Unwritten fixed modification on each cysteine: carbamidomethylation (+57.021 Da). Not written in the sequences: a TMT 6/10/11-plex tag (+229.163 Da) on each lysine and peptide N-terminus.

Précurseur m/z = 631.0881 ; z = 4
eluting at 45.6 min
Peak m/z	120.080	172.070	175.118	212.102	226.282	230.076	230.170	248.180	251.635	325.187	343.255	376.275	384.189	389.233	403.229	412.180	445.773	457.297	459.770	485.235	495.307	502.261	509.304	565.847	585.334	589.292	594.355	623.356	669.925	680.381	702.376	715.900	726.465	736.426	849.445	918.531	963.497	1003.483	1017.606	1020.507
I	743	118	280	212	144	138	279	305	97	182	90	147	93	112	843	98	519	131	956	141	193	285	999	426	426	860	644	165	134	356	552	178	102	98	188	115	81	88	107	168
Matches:
  VAGHPNIVIN(+0.98)NAAGNFISPTER (confidence 80%)
  VAGHPNIVINN(+0.98)AAGNFISPTER (confidence 20%)
From protein: 2,4-dienoyl-CoA reductase [(3E)-enoyl-CoA-producing], mitochondrial (DECR1, Q16698)
Precursor neutral mass: 2520.323 Da
Annotation under the best match: 120.080 Imm-F | 172.070 internal GN | 175.118 y1 | 212.102 internal PN | 230.076 internal N(+0.98)N | 230.170 intact tag | 251.635 y4(2+) | 325.187 internal PNI | 403.229 b6(2+) | 457.297 b3 | 459.770 b7(2+) | 485.235 y4-NH3 | 502.261 y4 | 509.304 b8(2+) | 565.847 b9(2+) | 589.292 y5 | 594.355 b4 | 623.356 b10(2+) | 680.381 b11(2+) | 702.376 y6 | 715.900 b12(2+) | 849.445 y7 | 918.531 b7 | 1003.483 y9-NH3 | 1017.606 b8 | 1020.507 y9

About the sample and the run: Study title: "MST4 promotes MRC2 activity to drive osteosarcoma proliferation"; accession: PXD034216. The specimen is from Homo sapiens. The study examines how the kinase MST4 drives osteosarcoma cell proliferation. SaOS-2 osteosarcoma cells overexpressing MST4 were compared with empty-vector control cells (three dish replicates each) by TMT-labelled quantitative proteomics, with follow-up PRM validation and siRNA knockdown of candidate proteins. Enzymatic digestion was performed using trypsin. Fragmentation by HCD; spectra measured on Orbitrap Fusion.